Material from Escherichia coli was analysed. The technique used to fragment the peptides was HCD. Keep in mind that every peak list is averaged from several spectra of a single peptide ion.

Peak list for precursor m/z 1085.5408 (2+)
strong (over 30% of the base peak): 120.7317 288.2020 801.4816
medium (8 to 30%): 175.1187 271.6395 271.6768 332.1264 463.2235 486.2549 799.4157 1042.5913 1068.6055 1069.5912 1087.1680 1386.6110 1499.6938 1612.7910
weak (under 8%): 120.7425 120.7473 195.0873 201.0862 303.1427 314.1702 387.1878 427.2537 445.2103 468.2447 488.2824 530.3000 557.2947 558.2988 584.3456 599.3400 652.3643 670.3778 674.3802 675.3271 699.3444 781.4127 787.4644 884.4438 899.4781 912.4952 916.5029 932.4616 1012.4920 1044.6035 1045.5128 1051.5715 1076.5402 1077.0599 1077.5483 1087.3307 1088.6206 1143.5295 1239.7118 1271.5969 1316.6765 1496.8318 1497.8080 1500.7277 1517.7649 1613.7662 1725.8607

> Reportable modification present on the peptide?
None to report.

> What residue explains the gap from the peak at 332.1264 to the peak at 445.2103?
Gap 113.0839: leucine or isoleucine (L/I), residue mass 113.0841.

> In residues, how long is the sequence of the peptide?
Its length is 20 residues.

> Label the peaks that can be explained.
175.1187: y1 | 201.0862: b2 | 332.1264: b3 | 445.2103: b4 | 463.2235: y5 | 530.3000: a5 | 558.2988: b5 | 699.3444: y7 | 884.4438: y9 | 899.4781: b8 | 1012.4920: y10 | 1076.5402: precursor-H2O++ | 1077.0599: precursor-H2O++ isotope | 1077.5483: precursor-H2O++ 2nd isotope | 1143.5295: y11 | 1271.5969: y12 | 1386.6110: y13 | 1499.6938: y14 | 1612.7910: y15 | 1725.8607: y16

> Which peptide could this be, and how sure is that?
EAMLLLLDQMQGQHVGSGSR
P(correct): 98%

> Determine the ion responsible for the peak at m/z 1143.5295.
The identity of the m/z 1143.5295 peak is y11: the last 11 residues (MQGQHVGSGSR), charge 1+.

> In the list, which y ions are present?
y1, y5, y7, y9, y10, y11, y12, y13, y14, y15 and y16.